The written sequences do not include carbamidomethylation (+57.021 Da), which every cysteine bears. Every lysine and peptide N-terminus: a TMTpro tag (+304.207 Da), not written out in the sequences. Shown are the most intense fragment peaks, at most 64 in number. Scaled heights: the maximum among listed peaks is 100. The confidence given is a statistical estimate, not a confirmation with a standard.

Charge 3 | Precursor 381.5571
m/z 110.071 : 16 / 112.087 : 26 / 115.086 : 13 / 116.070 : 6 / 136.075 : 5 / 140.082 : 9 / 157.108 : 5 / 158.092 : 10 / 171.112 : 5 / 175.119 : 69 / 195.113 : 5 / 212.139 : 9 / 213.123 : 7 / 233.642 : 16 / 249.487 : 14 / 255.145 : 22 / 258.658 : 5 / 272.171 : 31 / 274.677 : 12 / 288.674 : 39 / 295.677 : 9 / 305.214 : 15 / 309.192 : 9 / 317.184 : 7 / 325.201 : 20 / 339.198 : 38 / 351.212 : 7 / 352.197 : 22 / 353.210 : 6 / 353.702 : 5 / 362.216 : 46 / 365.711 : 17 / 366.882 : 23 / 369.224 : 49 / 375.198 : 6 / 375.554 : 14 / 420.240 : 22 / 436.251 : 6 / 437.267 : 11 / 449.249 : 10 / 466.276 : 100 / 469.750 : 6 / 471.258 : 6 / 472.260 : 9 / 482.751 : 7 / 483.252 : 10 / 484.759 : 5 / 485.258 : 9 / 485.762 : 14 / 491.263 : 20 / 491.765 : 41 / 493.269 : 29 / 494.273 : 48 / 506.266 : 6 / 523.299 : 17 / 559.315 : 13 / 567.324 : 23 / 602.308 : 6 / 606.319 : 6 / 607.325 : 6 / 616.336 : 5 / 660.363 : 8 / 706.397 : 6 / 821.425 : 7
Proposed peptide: DRTPPPR, confident
Molecular formula: C43[13C]7H84N14[15N]2O14
Precursor error: -2.9 ppm
Matched intensity: 57%
Bonds covered: 6 of 6
Peak assignments: 112.087 imm(R-NH3) | 157.108 y1-H2O | 158.092 y1-NH3 | 175.119 y1 | 195.113 int. PP | 233.642 y4²⁺ | 255.145 y2-NH3 | 272.171 y2 | 288.674 b2²⁺ | 305.214 cleaved tag | 339.198 b3²⁺ | 351.212 y3-H2O | 352.197 y3-NH3 | 353.210 y6-H2O²⁺ | 353.702 y6-NH3²⁺ | 362.216 y6²⁺ | 369.224 y3 | 375.554 precursor-H2O³⁺ | 420.240 b1 | 436.251 b5²⁺ | 449.249 y4-NH3 | 466.276 y4 | 559.315 b2-NH3 | 567.324 y5 | 660.363 b3-NH3 | 706.397 y6-NH3

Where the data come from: Origin (species): Homo sapiens. The digesting enzyme was trypsin. Tandem mass spectra were obtained on Orbitrap Exploris 480 by means of HCD fragmentation.